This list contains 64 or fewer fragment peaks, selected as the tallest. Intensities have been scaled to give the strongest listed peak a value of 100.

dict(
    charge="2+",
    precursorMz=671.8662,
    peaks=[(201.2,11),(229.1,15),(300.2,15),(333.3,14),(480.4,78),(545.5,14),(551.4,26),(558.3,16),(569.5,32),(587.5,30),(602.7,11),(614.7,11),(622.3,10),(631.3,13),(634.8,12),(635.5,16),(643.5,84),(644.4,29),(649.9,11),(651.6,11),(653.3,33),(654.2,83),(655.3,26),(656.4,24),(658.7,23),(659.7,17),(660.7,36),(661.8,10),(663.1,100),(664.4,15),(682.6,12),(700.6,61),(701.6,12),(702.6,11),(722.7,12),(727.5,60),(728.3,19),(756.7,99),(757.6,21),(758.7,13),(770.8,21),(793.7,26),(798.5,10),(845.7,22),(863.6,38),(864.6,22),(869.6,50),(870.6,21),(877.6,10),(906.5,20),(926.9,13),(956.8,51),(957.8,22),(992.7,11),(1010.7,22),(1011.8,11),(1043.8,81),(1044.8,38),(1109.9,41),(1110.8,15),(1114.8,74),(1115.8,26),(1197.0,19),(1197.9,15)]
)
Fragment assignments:
  333.3 y3 +VSK
  480.4 y4 +F
  643.5 y5 +Y
  756.7 y6 +L
  869.6 y7 +L
  956.8 y8 +S
  1043.8 y9 +S
  1114.8 y10 +A
  558.3 y10++
  614.7 y11++ +L
  229.1 b2 +DL
  300.2 b3 +A
  587.5 b6 +SSL
  700.6 b7 +L
  863.6 b8 +Y
  1010.7 b9 +F
  1109.9 b10 +V
  1197.0 b11 +S
  569.5 b6-H2O
  682.6 b7-H2O
  845.7 b8-H2O
  992.7 b9-H2O
  201.2 a2
  663.1 precursor-H2O++
  644.4 y5 isotope
  701.6 b7 isotope
  757.6 y6 isotope
  864.6 b8 isotope
  870.6 y7 isotope
  957.8 y8 isotope
  1011.8 b9 isotope
  1044.8 y9 isotope
  1110.8 b10 isotope
  1115.8 y10 isotope
  1197.9 b11 isotope
Candidate peptides:
#1 DLASSLLYFVSK | 0.99
Modifications: none
Chemical formula: C63H99N13O19
Theoretical neutral mass: 1341.7180 Da
Cleavages seen: 11 of 11

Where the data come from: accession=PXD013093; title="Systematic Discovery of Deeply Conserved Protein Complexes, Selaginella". Derived from Selaginella moellendorffii. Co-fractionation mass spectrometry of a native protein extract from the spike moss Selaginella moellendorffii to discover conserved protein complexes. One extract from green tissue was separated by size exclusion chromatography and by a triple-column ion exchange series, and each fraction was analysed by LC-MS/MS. Conditions of this sample: run type: fraction series; material: green tissue; extract: native protein extract, size exclusion chromatography; fraction: SEC fraction 20. Digestion protease: trypsin. The data come from Orbitrap Fusion Lumos. Fragments were measured at unit resolution, so match them within 0.5 m/z.